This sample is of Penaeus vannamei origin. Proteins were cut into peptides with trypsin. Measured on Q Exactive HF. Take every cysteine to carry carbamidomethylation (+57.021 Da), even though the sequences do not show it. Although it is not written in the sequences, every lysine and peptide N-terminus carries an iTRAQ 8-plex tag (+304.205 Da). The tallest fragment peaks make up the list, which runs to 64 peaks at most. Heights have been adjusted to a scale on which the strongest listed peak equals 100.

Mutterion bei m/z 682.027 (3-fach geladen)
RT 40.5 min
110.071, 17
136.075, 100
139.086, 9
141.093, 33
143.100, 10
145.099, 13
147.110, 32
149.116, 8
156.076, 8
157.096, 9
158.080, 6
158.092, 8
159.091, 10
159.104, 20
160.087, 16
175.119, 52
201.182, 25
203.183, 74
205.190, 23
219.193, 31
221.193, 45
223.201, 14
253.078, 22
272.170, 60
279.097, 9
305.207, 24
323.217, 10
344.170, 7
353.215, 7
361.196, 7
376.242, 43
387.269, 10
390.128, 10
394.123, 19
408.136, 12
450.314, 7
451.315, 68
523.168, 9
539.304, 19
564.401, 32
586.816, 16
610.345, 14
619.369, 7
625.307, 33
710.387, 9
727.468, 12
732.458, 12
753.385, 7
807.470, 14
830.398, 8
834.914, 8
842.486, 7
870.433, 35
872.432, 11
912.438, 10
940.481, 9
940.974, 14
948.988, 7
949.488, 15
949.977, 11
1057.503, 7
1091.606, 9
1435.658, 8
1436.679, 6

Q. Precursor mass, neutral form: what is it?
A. In daltons, 2043.059, from (m/z − 1.00728) × 3.

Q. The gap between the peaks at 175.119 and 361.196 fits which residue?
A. That is a gap of 186.077, so it matches tryptophan (W) (residue mass 186.079).

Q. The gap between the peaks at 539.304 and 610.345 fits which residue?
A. The residue mass of alanine (A) is 71.037, which matches the gap of 71.041.

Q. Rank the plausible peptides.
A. AYAFDKDTYWR
Certainty: 0.99

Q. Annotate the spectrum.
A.
136.075,imm. Y
158.092,y1-17
159.091,imm. W
175.119,y1
344.170,y2-17
361.196,y2
376.242,b1
539.304,b2
586.816,y6(2+)
610.345,b3
625.307,y4
710.387,b7(2+)
753.385,y9(2+)
834.914,y10(2+)
872.432,b5